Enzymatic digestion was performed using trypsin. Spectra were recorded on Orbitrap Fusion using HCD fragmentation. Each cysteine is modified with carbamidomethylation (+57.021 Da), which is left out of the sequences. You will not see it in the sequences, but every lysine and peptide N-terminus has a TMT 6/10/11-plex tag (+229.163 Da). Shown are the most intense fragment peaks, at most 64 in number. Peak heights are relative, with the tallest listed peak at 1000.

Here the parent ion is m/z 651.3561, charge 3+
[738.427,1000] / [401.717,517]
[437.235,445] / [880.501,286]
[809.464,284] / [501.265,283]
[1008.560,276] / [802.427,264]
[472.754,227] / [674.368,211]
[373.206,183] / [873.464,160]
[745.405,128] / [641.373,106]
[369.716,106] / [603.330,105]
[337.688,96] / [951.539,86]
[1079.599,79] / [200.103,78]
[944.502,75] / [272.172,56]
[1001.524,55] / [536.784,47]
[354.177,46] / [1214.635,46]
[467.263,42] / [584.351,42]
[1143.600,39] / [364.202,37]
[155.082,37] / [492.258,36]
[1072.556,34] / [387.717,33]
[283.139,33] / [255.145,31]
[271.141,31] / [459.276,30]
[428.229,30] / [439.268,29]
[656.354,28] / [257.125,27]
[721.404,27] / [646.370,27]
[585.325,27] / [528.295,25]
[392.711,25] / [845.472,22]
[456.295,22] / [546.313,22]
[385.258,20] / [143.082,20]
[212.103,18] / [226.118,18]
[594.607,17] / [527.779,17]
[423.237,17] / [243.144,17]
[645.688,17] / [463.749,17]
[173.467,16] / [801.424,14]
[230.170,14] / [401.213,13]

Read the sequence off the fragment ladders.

The precursor at m/z 651.3561, charge 3+, has a neutral mass of 1951.046 Da.

Beginning at water plus a proton (19.018), read the y ions from the C-terminus:
y2 272.172: +253.154 = a gap that fits P + R (order open)
y3 385.258: +113.086 = L/I
y4 456.295: +71.037 = A
y 584.351: +128.056 = a gap that fits Q, or A + G (order open)
y 641.373: +57.022 = G
y 738.427: +97.054 = P
y 809.464: +71.037 = A
y 880.501: +71.037 = A
y 951.539: +71.038 = A
y 1008.560: +57.021 = G
y 1079.599: +71.039 = A
Final y -> MH+: 872.45 = unidentified residues

b ions read from the N-terminal end; the starting point is a proton (1.007):
b 459.276: +458.269 = a gap that fits Q + T, after taking off the terminal +229.16 (order open)
b 546.313: +87.037 = S
b 603.330: +57.017 = G
b 674.368: +71.038 = A
b 745.405: +71.037 = A
b 802.427: +57.022 = G
b 873.464: +71.037 = A
b 944.502: +71.038 = A
b 1001.524: +57.022 = G
b 1072.556: +71.032 = A
b 1143.600: +71.044 = A
b 1214.635: +71.035 = A

The steps fix [458.269 Da]SGAAGAAGAAAPG[128.056 Da]AL[253.154 Da], where a mass stands for residues that they leave open. Read L as L or I.

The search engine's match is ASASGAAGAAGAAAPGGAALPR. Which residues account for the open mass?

(tmt)-ASA weighs 458.269, for the gap of 458.269.
GA weighs 128.059, for the gap of 128.056.
PR weighs 253.154, for the gap of 253.154.
Its calculated mass is 1951.044 Da, and the precursor gives 1951.046.

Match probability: 0.99
Matched peaks:
- 738.427: y8
- 880.501: y10
- 809.464: y9
- 1008.560: y12
- 802.427: b8
- 674.368: b6
- 873.464: b9
- 745.405: b7
- 641.373: y7
- 369.716: y8 2+
- 603.330: b5
- 951.539: y11
- 1079.599: y13
- 200.103: GAA internal
- 944.502: b10
- 272.172: y2
- 1001.524: b11
- 354.177: PGGAA internal
- 1214.635: b14
- 467.263: PGGAAL internal
- 584.351: y6
- 1143.600: b13
- 155.082: PG internal
- 1072.556: b12
- 283.139: APGG internal
- 255.145: y2-NH3
- 271.141: AAGA internal
- 459.276: b3
- 439.268: y4-NH3
- 656.354: b6-H2O
- 257.125: GAAG internal
- 721.404: y8-NH3
- 646.370: a6
- 585.325: b5-H2O
- 528.295: b4-H2O
- 845.472: a9
- 456.295: y4
- 546.313: b4
- 385.258: y3
- 143.082: AA internal
- 212.103: PGG internal
- 226.118: APG internal
- 230.170: cleaved tag